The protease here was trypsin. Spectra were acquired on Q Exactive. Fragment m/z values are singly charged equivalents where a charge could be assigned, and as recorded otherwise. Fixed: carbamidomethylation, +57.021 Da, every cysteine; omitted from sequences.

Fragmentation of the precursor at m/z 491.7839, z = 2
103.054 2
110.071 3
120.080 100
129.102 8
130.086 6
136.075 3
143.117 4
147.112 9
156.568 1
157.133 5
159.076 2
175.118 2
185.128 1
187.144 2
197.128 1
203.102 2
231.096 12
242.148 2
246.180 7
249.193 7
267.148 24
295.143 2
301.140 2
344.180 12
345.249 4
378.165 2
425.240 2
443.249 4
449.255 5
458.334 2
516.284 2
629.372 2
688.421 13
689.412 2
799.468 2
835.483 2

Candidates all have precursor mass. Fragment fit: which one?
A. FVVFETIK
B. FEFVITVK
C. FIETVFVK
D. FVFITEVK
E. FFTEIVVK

Candidate E. The b and y ion matches total 2 for A, 3 for B, 3 for C, 3 for D and 7 for E.

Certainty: secure
Fragment matches: 120.080 -> imm F; 267.148 -> a2; 688.421 -> y6; 344.180 -> int TEI; 231.096 -> int TE; 147.112 -> y1; 129.102 -> y1-18; 246.180 -> y2; 130.086 -> y1-17; 443.249 -> int TEIV; 345.249 -> y3; 378.165 -> int FTE; 458.334 -> y4; 835.483 -> y7; 295.143 -> b2; 203.102 -> int TE-28